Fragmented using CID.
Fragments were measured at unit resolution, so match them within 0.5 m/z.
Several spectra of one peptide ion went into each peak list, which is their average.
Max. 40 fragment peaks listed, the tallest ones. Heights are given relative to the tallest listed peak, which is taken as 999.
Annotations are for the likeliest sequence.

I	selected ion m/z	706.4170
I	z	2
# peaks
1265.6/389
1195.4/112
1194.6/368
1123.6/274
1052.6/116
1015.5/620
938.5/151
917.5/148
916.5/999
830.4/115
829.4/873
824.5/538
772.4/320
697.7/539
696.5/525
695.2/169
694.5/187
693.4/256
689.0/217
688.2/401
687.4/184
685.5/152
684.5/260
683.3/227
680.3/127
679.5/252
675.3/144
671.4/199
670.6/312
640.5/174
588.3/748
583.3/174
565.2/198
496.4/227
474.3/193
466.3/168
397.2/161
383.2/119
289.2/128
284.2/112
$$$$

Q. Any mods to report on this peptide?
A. No.

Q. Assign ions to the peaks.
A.
289.2: y3
474.3: y5
588.3: y6
772.4: y8
829.4: y9
916.5: y10
1015.5: y11
284.2: b3
397.2: b4
496.4: b5
583.3: b6
640.5: b7
824.5: b9
938.5: b10
1052.6: b11
1123.6: b12
1194.6: b13
1265.6: b14
693.4: b8-H2O
565.2: b6-H2O or y12^2
697.7: precursor-H2O^2
830.4: y9 M+1
917.5: y10 M+1
1195.4: b13 M+1

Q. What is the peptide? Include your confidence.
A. IVAIVSGALNNAAAK, 99%